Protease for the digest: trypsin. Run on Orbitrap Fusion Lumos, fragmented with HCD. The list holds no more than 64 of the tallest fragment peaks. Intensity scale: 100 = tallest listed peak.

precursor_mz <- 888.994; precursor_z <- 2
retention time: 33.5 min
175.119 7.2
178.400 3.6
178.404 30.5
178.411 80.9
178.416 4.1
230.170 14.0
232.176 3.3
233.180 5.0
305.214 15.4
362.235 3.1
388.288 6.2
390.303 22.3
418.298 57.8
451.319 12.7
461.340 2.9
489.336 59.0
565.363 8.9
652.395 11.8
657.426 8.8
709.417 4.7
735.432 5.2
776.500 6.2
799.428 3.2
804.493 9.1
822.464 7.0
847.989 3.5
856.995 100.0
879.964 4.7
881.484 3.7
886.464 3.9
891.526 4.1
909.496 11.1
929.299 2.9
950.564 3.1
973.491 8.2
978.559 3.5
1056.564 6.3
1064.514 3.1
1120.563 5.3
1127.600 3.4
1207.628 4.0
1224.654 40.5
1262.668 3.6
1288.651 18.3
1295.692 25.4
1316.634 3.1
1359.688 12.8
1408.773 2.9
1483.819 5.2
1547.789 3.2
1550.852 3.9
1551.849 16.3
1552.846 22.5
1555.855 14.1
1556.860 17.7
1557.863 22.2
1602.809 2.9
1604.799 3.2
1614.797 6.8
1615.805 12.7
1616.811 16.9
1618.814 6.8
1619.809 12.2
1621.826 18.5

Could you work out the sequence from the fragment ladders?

The precursor ion at m/z 888.994 carries charge 2+, so its neutral mass is 1775.973 Da.

y series read C-terminus first; origin at water plus a proton (19.018):
y1 451.319: +432.301 = K(+304.21)
y2 565.363: +114.044 = N
y3 652.395: +87.032 = S
y4 799.428: +147.033 = M(+15.99)
y5 886.464: +87.036 = S
y6 973.491: +87.027 = S
y7 1120.563: +147.072 = F
y9 1288.651: +168.088 = possibly A + P
y10 1359.688: +71.037 = A
From: last y ion; to: whole peptide (MH+); difference: 417.29 = L/I with the terminal +304.21

b series read N-terminus first; origin at a proton (1.007):
b1 418.298: +417.291 = L/I with the terminal +304.21
b2 489.336: +71.038 = A
b4 657.426: +168.090 = possibly A + P
b5 804.493: +147.067 = F
b6 891.526: +87.033 = S
b7 978.559: +87.033 = S

Together the steps give (tmtpro)-LA<168.090>FSSM(ox)SNK(tmtpro), with each open stretch written as its mass. Leu and Ile weigh the same, so both are written L.

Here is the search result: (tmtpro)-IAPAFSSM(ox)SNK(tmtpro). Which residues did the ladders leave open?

PA weighs 168.090, for the gap of 168.090.
Calculated mass 1775.974 Da; observed 1775.973 Da.

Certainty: 99%
Fragment ions:
intact tag	305.214
a1	390.303
b1	418.298
y1	451.319
a2	461.340
b2	489.336
y2	565.363
y3	652.395
b4	657.426
y4-CH4SO	735.432
a5	776.500
y4	799.428
b5	804.493
y5-CH4SO	822.464
precursor-CH4SO 2+	856.995
y5	886.464
b6	891.526
y6-CH4SO	909.496
a7	950.564
y6	973.491
b7	978.559
y7-CH4SO	1056.564
y7	1120.563
y8-CH4SO	1127.600
y9-CH4SO	1224.654
b10-CH4SO	1262.668
y9	1288.651
y10-CH4SO	1295.692
y10	1359.688